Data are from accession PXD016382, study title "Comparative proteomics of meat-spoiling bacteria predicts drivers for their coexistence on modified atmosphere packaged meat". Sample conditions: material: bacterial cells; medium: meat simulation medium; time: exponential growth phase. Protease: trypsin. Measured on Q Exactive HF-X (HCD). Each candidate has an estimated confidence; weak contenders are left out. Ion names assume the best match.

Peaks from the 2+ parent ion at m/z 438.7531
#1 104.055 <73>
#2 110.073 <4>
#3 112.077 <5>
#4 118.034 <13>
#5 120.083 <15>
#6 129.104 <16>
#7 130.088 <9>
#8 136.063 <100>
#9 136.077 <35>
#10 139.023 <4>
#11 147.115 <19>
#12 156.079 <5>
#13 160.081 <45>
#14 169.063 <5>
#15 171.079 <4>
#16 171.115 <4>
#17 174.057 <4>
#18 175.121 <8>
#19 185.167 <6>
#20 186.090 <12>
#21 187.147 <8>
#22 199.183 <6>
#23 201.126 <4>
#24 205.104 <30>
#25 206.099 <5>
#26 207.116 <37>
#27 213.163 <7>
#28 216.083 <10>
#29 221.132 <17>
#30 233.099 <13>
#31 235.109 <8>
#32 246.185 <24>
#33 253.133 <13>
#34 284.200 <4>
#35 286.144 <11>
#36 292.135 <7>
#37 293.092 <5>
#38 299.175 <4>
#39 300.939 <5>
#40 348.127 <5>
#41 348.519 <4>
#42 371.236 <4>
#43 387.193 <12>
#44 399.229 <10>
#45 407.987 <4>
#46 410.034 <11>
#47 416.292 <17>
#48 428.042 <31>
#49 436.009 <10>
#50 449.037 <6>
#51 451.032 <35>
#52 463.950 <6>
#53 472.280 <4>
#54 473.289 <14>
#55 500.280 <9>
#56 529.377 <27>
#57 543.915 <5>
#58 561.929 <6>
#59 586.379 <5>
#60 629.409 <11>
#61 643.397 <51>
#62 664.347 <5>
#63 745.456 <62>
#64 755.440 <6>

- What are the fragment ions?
  147.115: y1, 246.185: y2, 416.292: y4, 529.377: y5, 745.456: y7, 233.099: b2, 348.127: b3, 129.104: y1-H2O, 130.088: y1-NH3, 205.104: a2, 284.200: int(LGI), 286.144: int(DLG), 387.193: int(TDLG), 399.229: int(DLGI), 104.055: Imm-M

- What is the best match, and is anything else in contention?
  MTDLGIVK, probability 99%